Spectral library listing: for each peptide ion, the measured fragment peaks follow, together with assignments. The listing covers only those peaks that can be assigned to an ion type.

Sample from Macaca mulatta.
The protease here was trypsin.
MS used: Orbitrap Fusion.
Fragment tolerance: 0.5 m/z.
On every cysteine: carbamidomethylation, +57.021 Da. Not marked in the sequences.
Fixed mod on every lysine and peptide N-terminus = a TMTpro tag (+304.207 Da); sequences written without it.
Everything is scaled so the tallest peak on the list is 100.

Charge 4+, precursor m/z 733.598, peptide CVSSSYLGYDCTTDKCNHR
Ion at 1101.7, int. 9 <b7>; Ion at 989.5, int. 14 <b6 isotope>
Ion at 988.5, int. 33 <b6>; Ion at 972.6, int. 29 <y13++>
Ion at 916.0, int. 100 <y12++>; Ion at 887.5, int. 23 <y11++>
Ion at 825.4, int. 21 <b5>; Ion at 808.4, int. 12 <b5-H2O isotope>
Ion at 807.4, int. 48 <b5-H2O>; Ion at 806.0, int. 22 <y10++>
Ion at 748.4, int. 18 <y9++>; Ion at 649.0, int. 9 <y13+++>
Ion at 617.9, int. 8 <y7++>; Ion at 564.4, int. 17 <b2>
Ion at 509.8, int. 9 <y5++>; Ion at 499.6, int. 11 <y9+++>
Match probability: 99%

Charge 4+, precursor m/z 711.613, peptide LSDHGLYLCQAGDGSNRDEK
Ion at 959.1, int. 73 <y14++>; Ion at 877.6, int. 72 <y13++>
Ion at 868.0, int. 28 <b13++>; Ion at 820.9, int. 100 <y12++>
Ion at 781.9, int. 19 <b11++>; Ion at 746.5, int. 34 <b10++>
Ion at 741.0, int. 43 <y11++>; Ion at 682.4, int. 30 <b9++>
Ion at 676.9, int. 44 <y10++>; Ion at 620.4, int. 30 <b3>
Ion at 602.4, int. 40 <b8++ or b3-H2O>; Ion at 580.4, int. 28 <y2>
Ion at 555.3, int. 58 <y7++>; Ion at 545.8, int. 84 <b7++>
Ion at 464.2, int. 65 <b6++>; Ion at 451.4, int. 34 <y1>
Ion at 407.8, int. 57 <b5++>
Match probability: 99%

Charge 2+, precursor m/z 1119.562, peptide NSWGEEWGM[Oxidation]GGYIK
Ion at 1787.9, int. 75 <b13>; Ion at 1675.8, int. 41 <b12 isotope>
Ion at 1674.8, int. 37 <b12>; Ion at 1547.8, int. 45 <y11 isotope>
Ion at 1546.8, int. 58 <y11>; Ion at 1397.7, int. 25 <b9>
Ion at 1361.8, int. 26 <y9 isotope>; Ion at 1360.8, int. 34 <y9>
Ion at 1231.7, int. 60 <y8>; Ion at 1193.6, int. 73 <b7>
Ion at 1045.6, int. 49 <y7>; Ion at 1008.6, int. 53 <b6 isotope>
Ion at 1007.5, int. 100 <b6>; Ion at 878.5, int. 60 <b5>
Ion at 841.5, int. 47 <y5>; Ion at 692.3, int. 36 <b3>
Ion at 564.4, int. 45 <y2>; Ion at 451.3, int. 87 <y1>
Match probability: 99%

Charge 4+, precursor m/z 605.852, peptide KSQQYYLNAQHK
Ion at 917.1, int. 51 <b10++>; Ion at 853.1, int. 41 <b9++>
Ion at 817.6, int. 44 <b8++>; Ion at 760.5, int. 35 <b7++>
Ion at 704.0, int. 62 <b6++>; Ion at 622.4, int. 56 <b5++>
Ion at 588.4, int. 100 <y2>; Ion at 540.9, int. 42 <b4++>
Ion at 452.3, int. 17 <y1 isotope>; Ion at 451.4, int. 93 <y1>
Ion at 294.7, int. 28 <y2++>
Match probability: 99%